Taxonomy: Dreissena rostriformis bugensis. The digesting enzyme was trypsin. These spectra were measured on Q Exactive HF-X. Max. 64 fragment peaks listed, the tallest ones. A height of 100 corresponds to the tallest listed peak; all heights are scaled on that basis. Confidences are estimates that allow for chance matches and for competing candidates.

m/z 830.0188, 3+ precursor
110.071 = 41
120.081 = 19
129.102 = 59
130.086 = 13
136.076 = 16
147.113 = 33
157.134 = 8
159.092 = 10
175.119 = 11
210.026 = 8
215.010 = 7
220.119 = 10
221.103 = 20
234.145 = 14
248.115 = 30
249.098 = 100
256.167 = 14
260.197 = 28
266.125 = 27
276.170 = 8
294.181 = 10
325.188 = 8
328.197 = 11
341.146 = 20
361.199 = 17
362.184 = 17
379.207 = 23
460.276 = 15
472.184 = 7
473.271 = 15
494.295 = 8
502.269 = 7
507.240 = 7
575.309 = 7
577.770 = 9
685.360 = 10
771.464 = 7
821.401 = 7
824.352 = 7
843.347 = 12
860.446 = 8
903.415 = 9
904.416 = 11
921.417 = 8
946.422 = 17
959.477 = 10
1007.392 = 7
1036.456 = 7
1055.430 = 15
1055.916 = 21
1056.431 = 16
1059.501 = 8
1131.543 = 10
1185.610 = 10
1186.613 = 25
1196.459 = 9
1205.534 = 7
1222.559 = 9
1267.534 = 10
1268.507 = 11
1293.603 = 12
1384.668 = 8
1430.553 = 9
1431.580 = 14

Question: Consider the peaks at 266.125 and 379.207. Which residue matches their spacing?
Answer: The spacing comes out at 113.082. That corresponds to leucine or isoleucine (L/I), residue mass 113.084.

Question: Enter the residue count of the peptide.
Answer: Length: 20 residues.

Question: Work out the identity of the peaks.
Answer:
249.098 b2-NH3
129.102 y1-H2O
110.071 immonium H
147.113 y1
248.115 b2-H2O
260.197 y2
266.125 b2
379.207 b3
341.146 internal PNE
362.184 b3-NH3
361.199 b3-H2O
136.076 immonium Y
460.276 y4
1055.430 y17 2+
130.086 y1-NH3
904.416 b8-NH3
159.092 immonium W
1196.459 y9
1430.553 y11
903.415 b8-H2O
921.417 b8
325.188 internal LPN
824.352 prec-NH3 3+
472.184 internal PNEM
575.309 y5
1036.456 y8

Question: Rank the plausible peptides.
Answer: QHLPNEMAHYAC[+57.0215]DC[+57.0215]WDAELK
Probability: 99%

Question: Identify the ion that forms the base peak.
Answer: For m/z 249.098, the assignment is b2-NH3: the first 2 residues (QH), charge 1+ after loss of ammonia.